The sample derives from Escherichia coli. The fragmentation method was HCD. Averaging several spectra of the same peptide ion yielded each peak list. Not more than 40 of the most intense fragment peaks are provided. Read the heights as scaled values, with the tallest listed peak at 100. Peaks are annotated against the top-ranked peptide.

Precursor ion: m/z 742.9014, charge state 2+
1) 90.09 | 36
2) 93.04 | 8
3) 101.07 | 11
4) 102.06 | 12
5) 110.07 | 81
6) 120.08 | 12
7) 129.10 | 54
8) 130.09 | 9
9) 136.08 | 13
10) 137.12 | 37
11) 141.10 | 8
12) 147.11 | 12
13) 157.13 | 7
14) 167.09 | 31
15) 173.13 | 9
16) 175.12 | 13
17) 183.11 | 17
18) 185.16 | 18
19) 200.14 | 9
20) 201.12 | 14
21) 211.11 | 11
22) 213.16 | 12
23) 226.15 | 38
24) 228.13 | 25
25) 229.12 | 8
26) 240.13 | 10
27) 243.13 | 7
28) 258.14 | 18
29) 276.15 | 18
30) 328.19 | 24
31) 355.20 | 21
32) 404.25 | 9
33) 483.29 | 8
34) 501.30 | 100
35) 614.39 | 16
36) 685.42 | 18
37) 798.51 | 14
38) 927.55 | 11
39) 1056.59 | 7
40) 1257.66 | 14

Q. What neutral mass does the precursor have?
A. Subtract 1.00728 from the m/z and multiply the result by 2: 1483.788 Da.

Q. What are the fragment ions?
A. y1 at 147.11 | y2 at 276.15 | y3 at 404.25 | y4 at 501.30 | y5 at 614.39 | y6 at 685.42 | y7 at 798.51 | y8 at 927.55 | y9 at 1056.59 | y11 at 1257.66 | b2 at 228.13 | y1-H2O at 129.10 | y1-NH3 at 130.09 | y2-H2O at 258.14 | y4-H2O at 483.29 | b2-NH3 at 211.11 | a2 at 200.14 | internal PKE at 355.20 | Imm-E at 102.06

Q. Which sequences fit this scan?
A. INSNEELALPKEK, 0.99

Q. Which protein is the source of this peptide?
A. S-ribosylhomocysteine lyase (luxS, P45578), residues 153 to 165.

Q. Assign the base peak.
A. Peak m/z 501.30 -> y4: the last 4 residues (PKEK), charge 1+.

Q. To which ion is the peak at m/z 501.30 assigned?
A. m/z 501.30 is assigned as y4, that is, the last 4 residues (PKEK), charge 1+.

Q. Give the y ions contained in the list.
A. y1, y2, y3, y4, y5, y6, y7, y8, y9 and y11.